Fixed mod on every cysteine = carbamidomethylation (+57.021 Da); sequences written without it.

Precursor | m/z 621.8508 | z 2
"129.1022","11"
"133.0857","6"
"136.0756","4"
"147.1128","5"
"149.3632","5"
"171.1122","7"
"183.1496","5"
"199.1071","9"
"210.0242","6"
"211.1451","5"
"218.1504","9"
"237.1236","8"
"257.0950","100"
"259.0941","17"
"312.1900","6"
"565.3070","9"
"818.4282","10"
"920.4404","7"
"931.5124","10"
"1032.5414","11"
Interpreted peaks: 147.11: y1 | 218.15: y2 | 818.43: y7 | 931.51: y8 | 1032.54: y9 | 565.31: y10^2+ | 211.15: b2 | 312.19: b3 | 129.10: y1-H2O | 183.15: a2
Candidate sequences: {"IPTLTQLEEAK": "99%"}
Elemental formula: C55H95N13O19
Calculated mass: 1241.6867 Da
Error: +0.3 ppm
Intensity explained: 33%
Bond coverage: 6 of 10
Observed mass: 1241.687 Da
Order not shown by the fragments: T5-E9

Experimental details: The sample: organism: Plasmodium falciparum. Digestion was done with trypsin. Fragmentation used: HCD.